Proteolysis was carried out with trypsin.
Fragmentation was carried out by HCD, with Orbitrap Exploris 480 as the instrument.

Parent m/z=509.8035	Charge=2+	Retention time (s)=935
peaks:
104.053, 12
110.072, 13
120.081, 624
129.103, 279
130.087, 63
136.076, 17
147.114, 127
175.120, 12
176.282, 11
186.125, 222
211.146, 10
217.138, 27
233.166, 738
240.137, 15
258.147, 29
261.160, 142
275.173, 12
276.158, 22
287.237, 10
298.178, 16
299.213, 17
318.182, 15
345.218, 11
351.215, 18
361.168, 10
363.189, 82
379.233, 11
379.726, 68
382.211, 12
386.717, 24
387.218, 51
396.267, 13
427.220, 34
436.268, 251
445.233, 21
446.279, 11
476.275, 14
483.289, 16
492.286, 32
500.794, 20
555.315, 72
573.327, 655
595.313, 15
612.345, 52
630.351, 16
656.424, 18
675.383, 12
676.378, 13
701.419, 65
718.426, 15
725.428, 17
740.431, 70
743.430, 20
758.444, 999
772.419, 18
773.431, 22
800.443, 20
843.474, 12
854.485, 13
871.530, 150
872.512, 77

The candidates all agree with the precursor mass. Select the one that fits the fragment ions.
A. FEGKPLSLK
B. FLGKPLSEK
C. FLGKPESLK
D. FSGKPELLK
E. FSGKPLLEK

The peptide is FLGKPLSEK (B).

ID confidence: secure, 99%
Explained peaks:
758.44 → y7
233.17 → a2
573.33 → y5
120.08 → immonium F
129.10 → y1-H2O
436.27 → y8 2+
186.13 → int GK
871.53 → y8
261.16 → b2
147.11 → y1
363.19 → y3
555.32 → y5-H2O
740.43 → y7-H2O
379.73 → y7 2+
701.42 → y6
130.09 → y1-NH3
427.22 → int PLSE
258.15 → y2-H2O
276.16 → y2
500.79 → precursor-H2O 2+
351.22 → y6 2+
298.18 → int PLS
318.18 → b3
476.28 → y4
854.49 → b8-H2O
446.28 → b4
211.15 → int PL